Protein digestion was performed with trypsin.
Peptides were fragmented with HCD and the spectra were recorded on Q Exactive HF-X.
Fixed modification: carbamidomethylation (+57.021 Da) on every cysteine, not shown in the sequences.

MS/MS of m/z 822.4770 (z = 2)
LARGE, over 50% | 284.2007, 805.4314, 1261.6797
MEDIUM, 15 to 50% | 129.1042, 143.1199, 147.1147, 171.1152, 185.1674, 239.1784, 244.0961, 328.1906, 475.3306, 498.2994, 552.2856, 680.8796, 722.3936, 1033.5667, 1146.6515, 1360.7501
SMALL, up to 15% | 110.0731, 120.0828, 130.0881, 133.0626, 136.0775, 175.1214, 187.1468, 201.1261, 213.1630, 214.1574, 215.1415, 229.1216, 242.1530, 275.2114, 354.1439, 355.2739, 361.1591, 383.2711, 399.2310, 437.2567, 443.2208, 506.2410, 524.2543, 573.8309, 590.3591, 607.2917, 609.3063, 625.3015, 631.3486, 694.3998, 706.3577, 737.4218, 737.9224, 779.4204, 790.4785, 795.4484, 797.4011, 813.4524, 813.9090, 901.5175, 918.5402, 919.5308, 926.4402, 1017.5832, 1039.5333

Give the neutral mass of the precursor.
With 1.00728 as the proton mass, (m/z − 1.00728) × 2 = 1642.939 Da.

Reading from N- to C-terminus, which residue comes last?
It is lysine (K).

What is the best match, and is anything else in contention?
GIIVDIDQTVDSIKK, 0.99

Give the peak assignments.
- y1, 147.11
- y2, 275.21
- y4, 475.33
- y5, 590.36
- y7, 790.48
- y8, 918.54
- y9, 1033.57
- y10, 1146.65
- y10++, 573.83
- y11, 1261.68
- y11++, 631.35
- y12, 1360.75
- y12++, 680.88
- y13++, 737.42
- b2, 171.12
- b3, 284.20
- b4, 383.27
- b5, 498.30
- y1-H2O, 129.10
- y1-NH3, 130.09
- y8-NH3, 901.52
- a2, 143.12
- a4, 355.27
- internal IV-CO, 185.17
- internal TV, 201.13
- internal IV, 213.16
- internal DI, 229.12
- internal DQ, 244.10
- internal IVD, 328.19
- internal VDID, 443.22
- y13++ M+1, 737.92

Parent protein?
Cell division protein FtsA (ftsA, A0AAW9K7F0, Carnobacterium maltaromaticum), residues 45 to 59.